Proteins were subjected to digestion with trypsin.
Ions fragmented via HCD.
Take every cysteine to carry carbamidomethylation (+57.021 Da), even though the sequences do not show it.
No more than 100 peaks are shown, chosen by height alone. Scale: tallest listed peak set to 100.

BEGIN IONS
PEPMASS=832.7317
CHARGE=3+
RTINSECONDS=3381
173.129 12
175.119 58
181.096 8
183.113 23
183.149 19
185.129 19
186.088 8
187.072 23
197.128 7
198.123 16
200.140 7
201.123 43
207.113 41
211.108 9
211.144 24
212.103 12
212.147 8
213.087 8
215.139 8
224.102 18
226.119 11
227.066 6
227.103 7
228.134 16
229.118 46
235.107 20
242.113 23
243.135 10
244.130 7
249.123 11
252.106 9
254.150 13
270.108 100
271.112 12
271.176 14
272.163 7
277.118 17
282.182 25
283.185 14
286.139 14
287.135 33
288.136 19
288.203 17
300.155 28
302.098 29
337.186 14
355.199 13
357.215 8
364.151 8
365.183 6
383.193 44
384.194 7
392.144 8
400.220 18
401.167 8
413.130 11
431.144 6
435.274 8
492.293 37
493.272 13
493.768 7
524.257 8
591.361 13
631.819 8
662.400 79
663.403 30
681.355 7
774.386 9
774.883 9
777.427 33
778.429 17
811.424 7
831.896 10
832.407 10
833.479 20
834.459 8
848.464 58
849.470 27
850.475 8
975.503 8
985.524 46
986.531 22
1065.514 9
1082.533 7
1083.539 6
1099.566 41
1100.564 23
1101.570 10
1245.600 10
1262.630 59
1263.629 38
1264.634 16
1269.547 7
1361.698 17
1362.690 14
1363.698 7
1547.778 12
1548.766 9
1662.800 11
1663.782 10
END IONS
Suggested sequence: [+43.0058]-KDIASFEDGEVYNHADAVGFIR - likely; or K[+43.0058]DIASFEDGEVYNHADAVGFIR - unlikely
Neutral mass: 2495.173 Da
Assigned peaks (first sequence): 175.119 y(1), 185.129 internal-IA, 187.072 internal-GE, 201.123 internal-DI-CO, 207.113 internal-SF-CO, 228.134 internal-AVG, 229.118 internal-DI, 235.107 internal-SF, 249.123 internal-FE-CO, 254.150 internal-IAS-H2O, 270.108 b(2)-NH3, 271.112 b(2)-NH3 13C, 271.176 y(2)-NH3, 272.163 internal-IAS, 277.118 internal-FE, 286.139 internal-GEV, 287.135 b(2), 288.203 y(2), 300.155 internal-DIA, 302.098 internal-EDG, 364.151 internal-SFE, 383.193 b(3)-NH3, 384.194 b(3)-NH3 13C, 392.144 internal-FED, 400.220 b(3), 401.167 internal-DGEV, 431.144 internal-EDGE, 435.274 y(3), 492.293 y(4), 591.361 y(5), 631.819 y(11)²⁺, 662.400 y(6), 663.403 y(6) 13C, 681.355 y(12)²⁺, 774.386 y(14)²⁺, 774.883 y(14)²⁺ 13C, 777.427 y(7), 778.429 y(7) 13C, 848.464 y(8), 849.470 y(8) 13C, 850.475 y(8) 13C2, 985.524 y(9), 986.531 y(9) 13C, 1082.533 y(10)-NH3, 1083.539 y(10)-NH3 13C, 1099.566 y(10), 1100.564 y(10) 13C, 1101.570 y(10) 13C2, 1245.600 y(11)-NH3, 1262.630 y(11), 1263.629 y(11) 13C, 1264.634 y(11) 13C2, 1361.698 y(12), 1662.800 y(15)